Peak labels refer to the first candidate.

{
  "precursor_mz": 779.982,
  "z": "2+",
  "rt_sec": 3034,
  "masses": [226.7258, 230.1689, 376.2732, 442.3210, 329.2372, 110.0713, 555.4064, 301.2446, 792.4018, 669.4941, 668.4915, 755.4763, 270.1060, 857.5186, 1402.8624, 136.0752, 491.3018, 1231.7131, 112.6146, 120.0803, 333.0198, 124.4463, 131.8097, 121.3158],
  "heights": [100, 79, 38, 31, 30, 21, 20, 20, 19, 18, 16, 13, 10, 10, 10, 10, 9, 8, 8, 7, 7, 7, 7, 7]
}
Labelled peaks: y1 (376.2732), y2 (491.3018), y4 (792.4018), b1 (329.2372), b2 (442.3210), b3 (555.4064), b4 (668.4915), a1 (301.2446), tag ion (230.1689)
Likeliest peptide: [+229.1629]-VLLLVWDDK[+229.1629] (confidence 0.99)
Formula: C69[13C]8H125N13[15N]2O18
Calculated mass: 1557.9536 Da
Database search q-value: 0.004
Precursor neutral mass: 1557.949 Da
Residues the ladder does not order: W6-D7

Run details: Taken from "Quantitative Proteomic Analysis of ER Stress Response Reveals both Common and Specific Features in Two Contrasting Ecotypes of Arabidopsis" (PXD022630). Material from Arabidopsis thaliana was analysed. Sample details: material: whole seedlings. The digestion used trypsin. Mass spectrometer: Q Exactive. Fragmentation method: HCD.